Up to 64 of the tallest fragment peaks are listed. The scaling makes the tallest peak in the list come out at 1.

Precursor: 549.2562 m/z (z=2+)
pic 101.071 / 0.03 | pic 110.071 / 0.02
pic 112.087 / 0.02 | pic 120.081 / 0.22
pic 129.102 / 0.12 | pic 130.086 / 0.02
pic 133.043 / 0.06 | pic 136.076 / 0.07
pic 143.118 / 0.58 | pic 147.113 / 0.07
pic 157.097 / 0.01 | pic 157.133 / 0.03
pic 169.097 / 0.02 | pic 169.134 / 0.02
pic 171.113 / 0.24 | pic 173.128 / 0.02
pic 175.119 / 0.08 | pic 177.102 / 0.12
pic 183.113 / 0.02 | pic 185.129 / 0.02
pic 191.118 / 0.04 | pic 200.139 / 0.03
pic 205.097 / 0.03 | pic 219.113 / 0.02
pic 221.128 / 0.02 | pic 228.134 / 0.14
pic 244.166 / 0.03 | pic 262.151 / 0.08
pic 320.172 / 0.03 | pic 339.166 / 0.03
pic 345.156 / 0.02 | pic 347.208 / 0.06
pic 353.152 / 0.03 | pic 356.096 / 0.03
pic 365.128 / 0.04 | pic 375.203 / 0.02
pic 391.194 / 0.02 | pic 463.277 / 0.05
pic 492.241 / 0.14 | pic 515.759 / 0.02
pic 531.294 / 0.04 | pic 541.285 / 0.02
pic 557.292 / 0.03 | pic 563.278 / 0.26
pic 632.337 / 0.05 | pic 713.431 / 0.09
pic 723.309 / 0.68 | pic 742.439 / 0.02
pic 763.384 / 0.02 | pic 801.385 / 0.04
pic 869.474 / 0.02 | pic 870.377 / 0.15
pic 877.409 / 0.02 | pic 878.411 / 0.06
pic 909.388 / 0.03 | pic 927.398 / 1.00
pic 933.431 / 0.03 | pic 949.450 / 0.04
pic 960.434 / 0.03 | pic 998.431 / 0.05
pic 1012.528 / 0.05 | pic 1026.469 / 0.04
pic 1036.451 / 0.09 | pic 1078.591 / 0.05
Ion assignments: 112.087 = immonium R-NH3, 120.081 = immonium F, 129.102 = internal VG-CO, 133.043 = immonium C(cam), 143.118 = a2, 157.097 = internal VG, 171.113 = b2, 175.119 = y1, 177.102 = internal GF-CO, 200.139 = a3, 205.097 = internal GF, 228.134 = b3, 262.151 = y2, 347.208 = a4, 353.152 = y6-H2O^2, 365.128 = internal GFC[Carbamidomethyl], 375.203 = b4, 391.194 = y3, 492.241 = y4, 563.278 = y5, 723.309 = y6, 870.377 = y7, 909.388 = y8-H2O, 927.398 = y8, 1026.469 = y9
Peptide: AVGFC[Carbamidomethyl]ATESR
Confidence in the match: high
Other possibilities: none
Mass error: +0.6 ppm; Intensity explained: 76%; Precursor neutral mass: 1096.498 Da

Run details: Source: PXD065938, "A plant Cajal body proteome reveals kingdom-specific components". Origin (species): Nicotiana benthamiana. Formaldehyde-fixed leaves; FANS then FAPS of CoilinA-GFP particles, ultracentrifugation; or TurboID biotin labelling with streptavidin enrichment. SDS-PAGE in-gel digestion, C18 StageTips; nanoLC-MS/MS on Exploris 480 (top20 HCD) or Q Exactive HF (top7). Sample details: material: leaf nuclear fractions and isolated Cajal bodies; extract: fluorescence-activated sorted nuclei and particles, crosslink reversed; method: label-free, Orbitrap Exploris 480, top20 HCD; pooled peak list. Peptides were generated by digestion with trypsin. Processing: isotope clusters collapsed and converted to charge 1; other peaks left as measured.